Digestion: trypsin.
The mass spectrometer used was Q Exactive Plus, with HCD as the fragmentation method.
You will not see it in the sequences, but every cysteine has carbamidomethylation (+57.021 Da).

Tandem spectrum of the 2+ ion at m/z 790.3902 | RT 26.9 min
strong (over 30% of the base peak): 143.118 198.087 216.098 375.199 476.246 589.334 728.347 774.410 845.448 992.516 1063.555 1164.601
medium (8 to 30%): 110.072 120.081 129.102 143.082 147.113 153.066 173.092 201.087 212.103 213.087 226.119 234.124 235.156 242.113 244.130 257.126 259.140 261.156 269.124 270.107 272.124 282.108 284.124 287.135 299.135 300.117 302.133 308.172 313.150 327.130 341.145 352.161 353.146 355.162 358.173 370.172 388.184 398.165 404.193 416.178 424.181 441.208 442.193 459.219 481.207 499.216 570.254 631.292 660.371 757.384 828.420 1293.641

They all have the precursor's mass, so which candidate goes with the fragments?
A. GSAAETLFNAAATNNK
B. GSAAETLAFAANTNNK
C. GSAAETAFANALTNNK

C, peptide GSAAETAFANALTNNK. b and y ions matched: 10 for A, 10 for B and 15 for C.

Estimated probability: 0.99
Fragment ions: 147.113 y1, 261.156 y2, 375.199 y3, 476.246 y4, 589.334 y5, 660.371 y6, 774.410 y7, 845.448 y8, 992.516 y9, 1063.555 y10, 1164.601 y11, 1293.641 y12, 216.098 b3, 287.135 b4, 416.178 b5, 129.102 y1-H2O, 244.130 y2-NH3, 358.173 y3-NH3, 459.219 y4-NH3, 757.384 y7-NH3, 828.420 y8-NH3, 198.087 b3-H2O, 269.124 b4-H2O, 398.165 b5-H2O, 499.216 b6-H2O, 570.254 b7-H2O, 259.140 a4, 388.184 a5, 143.082 int(AA), 173.092 int(TA), 201.087 int(AE), 257.126 int(ANA), 272.124 int(AAE), 284.124 int(AET-H2O), 302.133 int(AET), 404.193 int(AFAN), 120.081 imm F